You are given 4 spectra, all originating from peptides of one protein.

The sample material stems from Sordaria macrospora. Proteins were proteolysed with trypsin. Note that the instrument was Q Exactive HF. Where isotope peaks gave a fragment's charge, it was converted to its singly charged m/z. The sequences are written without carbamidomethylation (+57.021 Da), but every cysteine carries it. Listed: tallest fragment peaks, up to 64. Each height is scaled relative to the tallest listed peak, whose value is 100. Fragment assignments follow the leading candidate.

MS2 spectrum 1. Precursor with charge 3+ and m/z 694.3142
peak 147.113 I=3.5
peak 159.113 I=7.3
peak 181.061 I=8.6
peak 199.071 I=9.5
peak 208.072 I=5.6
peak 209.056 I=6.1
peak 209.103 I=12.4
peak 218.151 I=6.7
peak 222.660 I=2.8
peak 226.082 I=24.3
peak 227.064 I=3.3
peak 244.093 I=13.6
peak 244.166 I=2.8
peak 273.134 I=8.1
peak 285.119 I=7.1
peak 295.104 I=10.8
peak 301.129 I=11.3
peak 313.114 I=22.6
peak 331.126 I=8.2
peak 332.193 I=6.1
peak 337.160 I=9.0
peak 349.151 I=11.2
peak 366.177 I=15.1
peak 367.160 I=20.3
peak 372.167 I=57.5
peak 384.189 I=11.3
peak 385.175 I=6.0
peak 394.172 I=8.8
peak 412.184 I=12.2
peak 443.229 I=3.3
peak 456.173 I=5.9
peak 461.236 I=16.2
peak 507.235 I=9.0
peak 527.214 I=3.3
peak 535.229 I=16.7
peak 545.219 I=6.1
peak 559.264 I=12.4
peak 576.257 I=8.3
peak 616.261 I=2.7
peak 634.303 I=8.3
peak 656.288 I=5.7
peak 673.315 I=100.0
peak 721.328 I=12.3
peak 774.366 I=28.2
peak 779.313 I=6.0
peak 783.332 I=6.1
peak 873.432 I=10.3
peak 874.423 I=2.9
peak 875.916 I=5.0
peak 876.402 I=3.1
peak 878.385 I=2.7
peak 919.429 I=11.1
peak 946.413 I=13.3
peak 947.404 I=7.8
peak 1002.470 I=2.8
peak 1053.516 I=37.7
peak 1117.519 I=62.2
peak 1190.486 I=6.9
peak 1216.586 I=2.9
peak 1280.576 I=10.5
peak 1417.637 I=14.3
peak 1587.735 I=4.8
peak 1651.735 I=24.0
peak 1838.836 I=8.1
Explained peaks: y1 = 147.113 | y2 = 218.151 | y3 = 332.193 | y4 = 461.236 | y5 = 576.257 | y6 = 673.315 | y6²⁺ = 337.160 | y7 = 774.366 | y8 = 873.432 | y10 = 1117.519 | y10²⁺ = 559.264 | y11 = 1280.576 | y12 = 1417.637 | y14 = 1651.735 | y15²⁺ = 875.916 | y16²⁺ = 919.429 | b2 = 244.093 | b3 = 331.126 | y4-H2O = 443.229 | y6-NH3 = 656.288 | y9-H2O = 1002.470 | y10-CH4SO = 1053.516 | y11-CH4SO = 1216.586 | y14-CH4SO = 1587.735 | b2-H2O = 226.082 | b2-NH3 = 227.064 | b3-H2O = 313.114 | b4-H2O = 412.184 | b7-H2O = 783.332 | b8-H2O = 946.413 | b8-NH3 = 947.404 | b10-H2O = 1190.486 | internal AH = 209.103 | internal HY-CO = 273.134 | internal HY = 301.129 | internal YAH = 372.167 | internal PDEN = 456.173 | internal PDENA = 527.214 | internal YAHY = 535.229 | internal HYPM(+15.99) = 545.219
Assignment: ENSVYAHYPM(+15.99)VTPDENAK 99%

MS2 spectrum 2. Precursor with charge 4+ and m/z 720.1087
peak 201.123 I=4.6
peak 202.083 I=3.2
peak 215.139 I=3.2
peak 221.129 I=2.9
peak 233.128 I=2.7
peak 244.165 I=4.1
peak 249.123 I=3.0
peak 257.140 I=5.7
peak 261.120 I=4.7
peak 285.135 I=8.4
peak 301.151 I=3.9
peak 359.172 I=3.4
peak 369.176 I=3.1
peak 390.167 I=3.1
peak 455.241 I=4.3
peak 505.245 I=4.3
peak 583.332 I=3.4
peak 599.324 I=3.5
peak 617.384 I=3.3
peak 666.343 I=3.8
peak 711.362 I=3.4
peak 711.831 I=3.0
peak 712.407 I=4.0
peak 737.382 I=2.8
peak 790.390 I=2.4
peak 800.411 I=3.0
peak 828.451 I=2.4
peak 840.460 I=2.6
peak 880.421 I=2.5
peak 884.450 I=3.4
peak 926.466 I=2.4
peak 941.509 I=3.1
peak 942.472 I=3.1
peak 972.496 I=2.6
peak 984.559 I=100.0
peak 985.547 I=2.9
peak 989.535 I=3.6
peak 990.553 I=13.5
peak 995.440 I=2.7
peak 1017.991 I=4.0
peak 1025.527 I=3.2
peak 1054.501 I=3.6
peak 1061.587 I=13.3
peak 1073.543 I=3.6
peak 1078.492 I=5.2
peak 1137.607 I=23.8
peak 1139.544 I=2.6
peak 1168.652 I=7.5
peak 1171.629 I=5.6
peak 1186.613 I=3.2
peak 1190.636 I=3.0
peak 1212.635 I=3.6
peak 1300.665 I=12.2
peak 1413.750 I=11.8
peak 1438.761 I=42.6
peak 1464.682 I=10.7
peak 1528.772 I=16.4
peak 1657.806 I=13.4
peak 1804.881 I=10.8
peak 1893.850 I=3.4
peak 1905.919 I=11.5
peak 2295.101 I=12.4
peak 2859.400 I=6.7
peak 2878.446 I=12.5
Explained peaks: y9 = 984.559 | y11 = 1186.613 | y12 = 1300.665 | y13 = 1413.750 | y14 = 1528.772 | y15 = 1657.806 | y16 = 1804.881 | y17 = 1905.919 | y18²⁺ = 1017.991 | y20 = 2295.101 | b2 = 285.135 | b4 = 455.241 | b5 = 583.332 | b8 = 972.496 | b9 = 1073.543 | b12 = 1464.682 | b16 = 1893.850 | y20-NH3²⁺ = 1139.544 | a2 = 257.140 | internal NS = 202.083 | internal TF-CO = 221.129 | internal TF = 249.123 | internal DPGV = 369.176 | internal PYE = 390.167
Assignment: HFGLKPYETFEDINSDPGVSEALRR 99%

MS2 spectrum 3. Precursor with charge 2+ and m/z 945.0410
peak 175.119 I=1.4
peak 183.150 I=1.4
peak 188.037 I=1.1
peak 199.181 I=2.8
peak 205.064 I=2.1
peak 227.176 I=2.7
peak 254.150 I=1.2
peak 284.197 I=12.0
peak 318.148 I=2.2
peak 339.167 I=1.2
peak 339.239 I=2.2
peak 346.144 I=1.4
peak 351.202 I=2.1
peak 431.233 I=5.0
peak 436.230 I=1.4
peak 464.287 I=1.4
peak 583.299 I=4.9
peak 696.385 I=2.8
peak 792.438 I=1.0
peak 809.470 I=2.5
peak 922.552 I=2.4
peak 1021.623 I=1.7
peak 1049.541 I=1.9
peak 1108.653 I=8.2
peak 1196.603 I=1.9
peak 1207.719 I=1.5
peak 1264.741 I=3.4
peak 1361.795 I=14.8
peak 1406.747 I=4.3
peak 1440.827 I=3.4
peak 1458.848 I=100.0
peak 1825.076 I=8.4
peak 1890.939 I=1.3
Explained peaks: y1 = 175.119 | y3 = 436.230 | y4 = 583.299 | y5 = 696.385 | y6 = 809.470 | y7 = 922.552 | y8 = 1021.623 | y9 = 1108.653 | y10 = 1207.719 | y11 = 1264.741 | y12 = 1361.795 | y13 = 1458.848 | b2 = 227.176 | b3 = 284.197 | b4 = 431.233 | y6-NH3 = 792.438 | y13-H2O = 1440.827 | b5-CH4SO = 464.287 | a2 = 199.181 | internal GM(+15.99) = 205.064 | internal PGV = 254.150 | internal LGM(+15.99) = 318.148 | internal PPGV = 351.202
Assignment: LLGM(+15.99)PPGVSVLLIFFNR 99%

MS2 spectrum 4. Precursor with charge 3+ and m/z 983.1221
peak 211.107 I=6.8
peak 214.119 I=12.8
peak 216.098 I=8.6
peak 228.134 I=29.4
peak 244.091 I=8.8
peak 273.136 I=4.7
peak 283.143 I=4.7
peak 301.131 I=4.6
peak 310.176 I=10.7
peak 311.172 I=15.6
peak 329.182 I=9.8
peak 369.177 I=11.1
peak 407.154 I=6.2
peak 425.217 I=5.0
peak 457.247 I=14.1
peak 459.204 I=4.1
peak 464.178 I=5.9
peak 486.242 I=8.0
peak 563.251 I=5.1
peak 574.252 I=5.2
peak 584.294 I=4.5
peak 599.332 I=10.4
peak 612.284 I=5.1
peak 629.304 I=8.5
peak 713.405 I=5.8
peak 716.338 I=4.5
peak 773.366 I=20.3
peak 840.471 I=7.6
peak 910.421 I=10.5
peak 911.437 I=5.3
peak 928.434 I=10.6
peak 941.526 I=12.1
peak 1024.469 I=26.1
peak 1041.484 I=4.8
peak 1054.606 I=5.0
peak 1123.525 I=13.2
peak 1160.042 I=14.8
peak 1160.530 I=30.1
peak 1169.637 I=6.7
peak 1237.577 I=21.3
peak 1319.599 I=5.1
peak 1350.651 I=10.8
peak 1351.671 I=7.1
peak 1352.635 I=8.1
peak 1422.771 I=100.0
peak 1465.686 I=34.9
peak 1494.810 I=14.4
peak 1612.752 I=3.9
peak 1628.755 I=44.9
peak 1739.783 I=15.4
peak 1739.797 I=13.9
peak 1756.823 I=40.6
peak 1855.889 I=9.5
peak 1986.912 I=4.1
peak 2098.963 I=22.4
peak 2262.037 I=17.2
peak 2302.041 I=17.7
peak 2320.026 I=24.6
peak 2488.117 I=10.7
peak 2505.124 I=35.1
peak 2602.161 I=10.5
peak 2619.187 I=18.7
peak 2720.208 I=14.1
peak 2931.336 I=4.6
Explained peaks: y2 = 310.176 | y3 = 457.247 | y5 = 716.338 | y6 = 773.366 | y7 = 910.421 | y8 = 1024.469 | y9 = 1123.525 | y10 = 1237.577 | y11 = 1350.651 | y12 = 1465.686 | y13 = 1628.755 | y14 = 1756.823 | y15 = 1855.889 | y15²⁺ = 928.434 | y17 = 2098.963 | y18 = 2262.037 | y19²⁺ = 1160.042 | y20 = 2505.124 | y21 = 2619.187 | y22 = 2720.208 | b2 = 228.134 | b3 = 329.182 | b5 = 629.304 | b11 = 1319.599 | y14-NH3 = 1739.783 | y17-NH3²⁺ = 1041.484 | y19-NH3 = 2302.041 | y20-NH3 = 2488.117 | y21-NH3 = 2602.161 | b2-NH3 = 211.107 | b3-H2O = 311.172 | b4-H2O = 425.217 | b5-NH3 = 612.284 | internal NV = 214.119 | internal TN = 216.098 | internal NE = 244.091 | internal NW-CO = 273.136 | internal NW = 301.131 | internal YNE = 407.154 | internal GYNE = 464.178
Assignment: NLTNWGYNEVQYDLNVNHGCVFYK 99%

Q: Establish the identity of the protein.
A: Linoleate diol synthase (SMACR_09193, A0A8S9A3N1).

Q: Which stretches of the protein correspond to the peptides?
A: LLGMPPGVSVLLIFFNR (302-318), HFGLKPYETFEDINSDPGVSEALRR (551-575), NLTNWGYNEVQYDLNVNHGCVFYK (636-659), ENSVYAHYPMVTPDENAK (671-688).

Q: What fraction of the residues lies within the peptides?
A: In residues: 84 of 1131, or 7%.